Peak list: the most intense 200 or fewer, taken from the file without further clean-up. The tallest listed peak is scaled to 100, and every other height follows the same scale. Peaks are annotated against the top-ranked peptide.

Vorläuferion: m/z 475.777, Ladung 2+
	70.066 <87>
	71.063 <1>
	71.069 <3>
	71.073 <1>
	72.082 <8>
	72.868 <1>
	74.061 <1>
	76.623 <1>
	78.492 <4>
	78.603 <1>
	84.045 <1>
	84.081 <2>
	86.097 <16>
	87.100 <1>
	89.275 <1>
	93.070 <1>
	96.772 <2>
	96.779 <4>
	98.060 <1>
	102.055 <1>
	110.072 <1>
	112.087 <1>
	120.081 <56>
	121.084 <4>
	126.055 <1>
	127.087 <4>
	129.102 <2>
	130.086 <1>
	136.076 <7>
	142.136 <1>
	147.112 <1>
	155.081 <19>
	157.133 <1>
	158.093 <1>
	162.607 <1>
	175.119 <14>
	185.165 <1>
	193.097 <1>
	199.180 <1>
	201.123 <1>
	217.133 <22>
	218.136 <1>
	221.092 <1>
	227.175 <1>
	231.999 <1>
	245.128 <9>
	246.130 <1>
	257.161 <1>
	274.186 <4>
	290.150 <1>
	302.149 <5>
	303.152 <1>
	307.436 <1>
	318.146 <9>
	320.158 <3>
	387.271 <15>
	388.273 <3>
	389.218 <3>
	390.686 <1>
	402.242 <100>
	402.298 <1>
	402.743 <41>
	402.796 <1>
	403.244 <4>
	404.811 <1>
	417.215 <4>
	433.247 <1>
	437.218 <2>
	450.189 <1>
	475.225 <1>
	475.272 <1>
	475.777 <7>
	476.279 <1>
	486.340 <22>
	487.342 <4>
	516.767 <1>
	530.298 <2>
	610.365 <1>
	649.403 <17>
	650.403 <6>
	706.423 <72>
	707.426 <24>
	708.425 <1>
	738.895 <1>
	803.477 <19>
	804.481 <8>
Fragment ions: [(175.119, "y_1"), (274.186, "y_2"), (387.271, "y_3"), (486.340, "y_4"), (649.403, "y_5"), (706.423, "y_6"), (803.477, "y_7"), (402.242, "y_7^2"), (245.128, "b_2"), (302.149, "b_3"), (158.093, "y_1-17"), (257.161, "y_2-17"), (217.133, "a_2"), (475.777, "precursor^2"), (127.087, "internal PG-28"), (155.081, "internal PG"), (193.097, "internal GY-28"), (221.092, "internal GY"), (318.146, "internal PGY"), (320.158, "internal GYV"), (417.215, "internal PGYV"), (433.247, "internal GYVL"), (530.298, "internal PGYVL"), (70.066, "Imm-P"), (72.082, "Imm-V"), (86.097, "Imm-L/I"), (112.087, "Imm-R-17"), (120.081, "Imm-F"), (136.076, "Imm-Y"), (71.069, "Imm-P iso1"), (87.100, "Imm-L/I iso1"), (121.084, "Imm-F iso1"), (218.136, "a_2 iso1"), (246.130, "b_2 iso1"), (303.152, "b_3 iso1"), (388.273, "y_3 iso1"), (402.743, "y_7^2 iso1"), (403.244, "y_7^2 iso2"), (476.279, "precursor^2 iso1"), (487.342, "y_4 iso1"), (650.403, "y_5 iso1"), (707.426, "y_6 iso1"), (708.425, "y_6 iso2"), (804.481, "y_7 iso1")]
Candidate sequences:
1. FPGYVLVR, 0.99
PTMs: none
Molecular formula: C47H71N11O10
Monoisotopic mass: 949.5385 Da
Share of listed intensity explained: 93%
Backbone bonds with an ion: 7 of 7
Precursor neutral mass: 949.539 Da

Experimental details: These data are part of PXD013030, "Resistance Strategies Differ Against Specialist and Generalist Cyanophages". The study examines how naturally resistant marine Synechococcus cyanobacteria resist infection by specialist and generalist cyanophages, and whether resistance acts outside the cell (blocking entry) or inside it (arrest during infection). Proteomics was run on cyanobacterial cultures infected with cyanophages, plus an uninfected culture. Experimental condition: organism: Synechococcus; treatment: cyanophage infection. Proteins were subjected to digestion with trypsin. Run on Q Exactive, fragmented with HCD.